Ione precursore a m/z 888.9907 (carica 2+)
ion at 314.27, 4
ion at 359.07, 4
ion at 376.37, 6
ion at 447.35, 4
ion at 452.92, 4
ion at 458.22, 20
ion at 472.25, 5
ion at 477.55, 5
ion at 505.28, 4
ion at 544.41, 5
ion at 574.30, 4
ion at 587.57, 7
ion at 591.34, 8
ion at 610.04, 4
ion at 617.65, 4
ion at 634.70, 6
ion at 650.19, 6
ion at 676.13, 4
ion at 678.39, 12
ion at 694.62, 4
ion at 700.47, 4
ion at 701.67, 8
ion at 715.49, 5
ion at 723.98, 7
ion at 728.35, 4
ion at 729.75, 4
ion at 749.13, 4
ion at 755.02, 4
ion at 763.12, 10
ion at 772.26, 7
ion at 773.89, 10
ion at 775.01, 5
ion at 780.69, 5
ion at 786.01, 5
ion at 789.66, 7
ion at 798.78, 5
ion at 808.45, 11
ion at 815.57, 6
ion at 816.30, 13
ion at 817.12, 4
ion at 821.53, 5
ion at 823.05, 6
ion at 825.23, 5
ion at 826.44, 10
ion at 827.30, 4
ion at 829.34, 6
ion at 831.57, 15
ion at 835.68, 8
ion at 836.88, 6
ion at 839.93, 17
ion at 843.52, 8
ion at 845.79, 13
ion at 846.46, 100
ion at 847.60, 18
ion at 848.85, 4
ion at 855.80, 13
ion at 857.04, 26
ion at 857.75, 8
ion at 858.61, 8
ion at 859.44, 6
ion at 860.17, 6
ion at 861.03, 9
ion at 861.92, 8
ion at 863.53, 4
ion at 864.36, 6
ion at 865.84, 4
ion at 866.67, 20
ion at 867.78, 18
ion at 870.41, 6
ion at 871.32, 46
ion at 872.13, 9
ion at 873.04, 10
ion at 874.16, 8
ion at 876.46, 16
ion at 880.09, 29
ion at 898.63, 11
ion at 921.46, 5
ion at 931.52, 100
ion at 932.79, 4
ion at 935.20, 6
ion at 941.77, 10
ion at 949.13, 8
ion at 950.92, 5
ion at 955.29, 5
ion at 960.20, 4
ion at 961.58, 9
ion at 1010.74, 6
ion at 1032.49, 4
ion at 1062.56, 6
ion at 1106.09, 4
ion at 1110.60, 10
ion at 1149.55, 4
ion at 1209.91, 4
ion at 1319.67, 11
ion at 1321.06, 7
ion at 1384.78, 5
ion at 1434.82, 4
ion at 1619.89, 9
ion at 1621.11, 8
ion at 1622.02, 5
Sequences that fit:
* (tmt)-LDSK(ac)TDPASNTK(tmt)	99%
Modifications: a TMT 6/10/11-plex tag on the N-terminus, acetylation on K4 and a TMT 6/10/11-plex tag on K12 | Cleavages seen: 8 of 11 | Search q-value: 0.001 | Protein match: Nuclear receptor coactivator 2 (NCOA2, Q15596) | Organism: Homo sapiens | Neutral mass: 1775.967 Da | Residues whose order the peaks leave open: S3-K4, P7-A8, N10-T11
Ions assigned: 846.46 is y6, 931.52 is b6, 880.09 is parent-H2O²⁺, 458.22 is b2, 847.60 is y6 isotope, 816.30 is b5, 678.39 is y4, 1319.67 is y10, 961.58 is y7, 591.34 is y3, 829.34 is y6-NH3, 376.37 is y1, 1062.56 is y8, 715.49 is b4, 817.12 is b5 isotope, 1434.82 is y11, 574.30 is y3-NH3

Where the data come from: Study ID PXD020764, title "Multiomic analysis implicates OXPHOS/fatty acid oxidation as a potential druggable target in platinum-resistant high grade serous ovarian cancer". Sample organism: Homo sapiens. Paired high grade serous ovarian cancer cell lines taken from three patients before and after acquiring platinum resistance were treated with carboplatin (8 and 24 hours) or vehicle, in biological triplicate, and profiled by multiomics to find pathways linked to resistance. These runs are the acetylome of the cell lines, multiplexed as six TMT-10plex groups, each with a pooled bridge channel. Experimental condition: material: cells; health: high grade serous ovarian cancer; extract: acetyl-lysine peptide enrichment (acetylome); multiplexed conditions: cell line pairs (platinum-sensitive and resistant), carboplatin 8 h, 24 h or vehicle, plus bridge channel. The proteins were cleaved with trypsin. Measured on Orbitrap Fusion (CID). Fragments were measured at unit resolution, so match them within 0.5 m/z.